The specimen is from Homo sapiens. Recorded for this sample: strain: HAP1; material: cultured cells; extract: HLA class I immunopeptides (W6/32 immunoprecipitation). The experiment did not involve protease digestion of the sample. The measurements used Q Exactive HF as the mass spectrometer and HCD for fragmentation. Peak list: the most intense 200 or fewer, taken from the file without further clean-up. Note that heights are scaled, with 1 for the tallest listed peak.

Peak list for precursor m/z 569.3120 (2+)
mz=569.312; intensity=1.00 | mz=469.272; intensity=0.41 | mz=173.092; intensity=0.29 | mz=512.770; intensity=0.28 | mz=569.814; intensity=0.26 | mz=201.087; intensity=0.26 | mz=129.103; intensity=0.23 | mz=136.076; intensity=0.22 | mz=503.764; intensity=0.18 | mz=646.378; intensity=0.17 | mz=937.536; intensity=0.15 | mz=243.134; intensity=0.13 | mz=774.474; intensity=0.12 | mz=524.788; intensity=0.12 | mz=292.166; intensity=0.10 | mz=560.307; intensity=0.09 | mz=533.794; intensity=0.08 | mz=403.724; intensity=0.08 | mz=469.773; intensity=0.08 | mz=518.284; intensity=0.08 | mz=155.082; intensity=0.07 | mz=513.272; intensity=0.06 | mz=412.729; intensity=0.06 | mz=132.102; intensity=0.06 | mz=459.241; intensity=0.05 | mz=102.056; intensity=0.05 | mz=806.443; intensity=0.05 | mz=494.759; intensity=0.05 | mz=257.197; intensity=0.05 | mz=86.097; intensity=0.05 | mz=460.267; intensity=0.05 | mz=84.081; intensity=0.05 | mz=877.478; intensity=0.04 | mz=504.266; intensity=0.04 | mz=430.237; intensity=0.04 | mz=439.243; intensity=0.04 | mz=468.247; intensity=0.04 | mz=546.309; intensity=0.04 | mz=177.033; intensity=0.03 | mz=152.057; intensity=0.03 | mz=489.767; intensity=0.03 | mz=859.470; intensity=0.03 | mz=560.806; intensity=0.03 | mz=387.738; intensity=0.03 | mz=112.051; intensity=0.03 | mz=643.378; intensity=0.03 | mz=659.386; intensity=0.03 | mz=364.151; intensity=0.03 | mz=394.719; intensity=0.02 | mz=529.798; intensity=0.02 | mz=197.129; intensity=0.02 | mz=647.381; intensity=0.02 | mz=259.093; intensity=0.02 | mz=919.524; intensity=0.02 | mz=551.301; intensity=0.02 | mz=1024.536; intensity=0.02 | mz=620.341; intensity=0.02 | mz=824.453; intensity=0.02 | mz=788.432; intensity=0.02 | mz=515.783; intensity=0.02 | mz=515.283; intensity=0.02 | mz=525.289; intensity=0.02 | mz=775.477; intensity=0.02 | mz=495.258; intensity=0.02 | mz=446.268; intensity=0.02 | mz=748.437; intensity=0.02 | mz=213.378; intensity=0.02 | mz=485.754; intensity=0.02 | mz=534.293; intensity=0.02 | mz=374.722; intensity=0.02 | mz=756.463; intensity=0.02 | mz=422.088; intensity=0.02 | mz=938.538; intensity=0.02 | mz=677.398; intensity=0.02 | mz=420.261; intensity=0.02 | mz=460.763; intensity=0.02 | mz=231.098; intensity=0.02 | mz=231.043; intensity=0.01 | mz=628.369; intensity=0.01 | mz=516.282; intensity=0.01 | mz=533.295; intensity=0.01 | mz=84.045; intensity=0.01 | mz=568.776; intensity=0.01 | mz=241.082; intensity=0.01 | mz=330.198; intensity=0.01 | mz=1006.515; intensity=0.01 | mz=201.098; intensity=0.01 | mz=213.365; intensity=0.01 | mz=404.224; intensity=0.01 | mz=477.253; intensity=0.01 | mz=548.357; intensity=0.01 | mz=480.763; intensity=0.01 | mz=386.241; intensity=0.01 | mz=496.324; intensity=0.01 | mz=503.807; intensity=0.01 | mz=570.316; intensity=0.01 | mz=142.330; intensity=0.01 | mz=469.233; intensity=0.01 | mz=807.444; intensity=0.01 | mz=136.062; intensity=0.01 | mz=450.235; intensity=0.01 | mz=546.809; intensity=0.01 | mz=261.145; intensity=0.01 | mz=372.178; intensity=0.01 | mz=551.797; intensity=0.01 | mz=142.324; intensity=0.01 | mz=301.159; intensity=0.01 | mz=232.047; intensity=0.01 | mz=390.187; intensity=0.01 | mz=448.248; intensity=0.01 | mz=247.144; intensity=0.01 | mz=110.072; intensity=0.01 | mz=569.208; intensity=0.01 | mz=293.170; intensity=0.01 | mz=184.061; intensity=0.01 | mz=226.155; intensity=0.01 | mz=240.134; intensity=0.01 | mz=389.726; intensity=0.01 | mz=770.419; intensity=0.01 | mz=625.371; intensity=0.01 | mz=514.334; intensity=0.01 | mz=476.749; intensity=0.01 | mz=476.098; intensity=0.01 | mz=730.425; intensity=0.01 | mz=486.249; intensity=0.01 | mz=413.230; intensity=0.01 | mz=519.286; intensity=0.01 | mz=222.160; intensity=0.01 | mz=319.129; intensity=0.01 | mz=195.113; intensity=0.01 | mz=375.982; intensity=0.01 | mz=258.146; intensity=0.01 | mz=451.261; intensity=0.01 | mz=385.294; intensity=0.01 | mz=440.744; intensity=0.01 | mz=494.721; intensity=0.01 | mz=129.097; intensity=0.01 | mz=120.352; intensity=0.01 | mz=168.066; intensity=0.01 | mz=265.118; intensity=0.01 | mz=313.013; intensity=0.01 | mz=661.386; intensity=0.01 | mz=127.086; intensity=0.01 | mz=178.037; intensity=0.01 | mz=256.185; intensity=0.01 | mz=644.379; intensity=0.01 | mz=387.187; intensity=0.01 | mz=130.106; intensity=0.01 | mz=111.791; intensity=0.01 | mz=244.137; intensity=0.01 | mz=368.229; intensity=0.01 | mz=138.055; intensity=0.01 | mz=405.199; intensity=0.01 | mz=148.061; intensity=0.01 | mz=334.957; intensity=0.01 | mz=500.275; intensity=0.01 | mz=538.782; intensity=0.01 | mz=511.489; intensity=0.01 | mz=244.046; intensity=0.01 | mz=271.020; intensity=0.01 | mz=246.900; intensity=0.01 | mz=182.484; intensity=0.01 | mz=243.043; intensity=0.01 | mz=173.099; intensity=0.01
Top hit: AEYKKKEEL, probability 99%
Mods: none
Chemical formula: C51H84N12O17
Calculated mass: 1136.6077 Da
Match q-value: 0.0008
Protein match: Structural maintenance of chromosomes protein 4 (SMC4, Q9NTJ3)
Species: Homo sapiens
Fragment matches: y1 +L (132.102); y2 +E (261.145); y3 +E (390.187); y4 +K (518.284); y5 +K (646.378); y6 +K (774.474); y6++ (387.738); y7 +Y (937.536); y7++ (469.272); y8++ +E (533.794); b2 +AE (201.087); b3 +Y (364.151); b5 +KK (620.341); b6 +K (748.437); b6++ (374.722); b7 +E (877.478); b7++ (439.243); b8 +E (1006.515); b8++ (503.764); y2-H2O (243.134); y3-H2O (372.178); y4-H2O (500.275); y5-H2O (628.369); y6-H2O (756.463); y7-H2O (919.524); y7-H2O++ (460.267); y7-NH3++ (460.763); y8-H2O++ (524.788); b6-H2O (730.425); b7-H2O (859.470); b7-H2O++ (430.237); b8-H2O++ (494.759); a2 (173.092); precursor-H2O++ (560.307); precursor++ (569.312); int. EE-CO (231.098); int. KE-H2O (240.134); int. EE-H2O (241.082); int. KK (257.197); int. KE (258.146); int. EE (259.093); int. YK (292.166); int. KKE-H2O (368.229); int. KKK (385.294); int. KKE (386.241); int. KEE (387.187); int. YKK (420.261); int. KKKE (514.334); int. KKEE (515.283); int. YKKK (548.357); imm. E-H2O (84.045); imm. K-NH3 (84.081); imm. L/I (86.097); imm. E (102.056); imm. Y (136.076); y2-H2O iso1 (244.137); int. YK iso1 (293.170); y7++ iso1 (469.773); b8-H2O++ iso1 (495.258); b8++ iso1 (504.266); int. KKEE iso1 (516.282); y4 iso1 (519.286); y8-H2O++ iso1 (525.289); y8++ iso1 (534.293); precursor-H2O++ iso1 (560.806); precursor++ iso1 (569.814); precursor++ iso2 (570.316); y5 iso1 (647.381); y6 iso1 (775.477); y7 iso1 (938.538)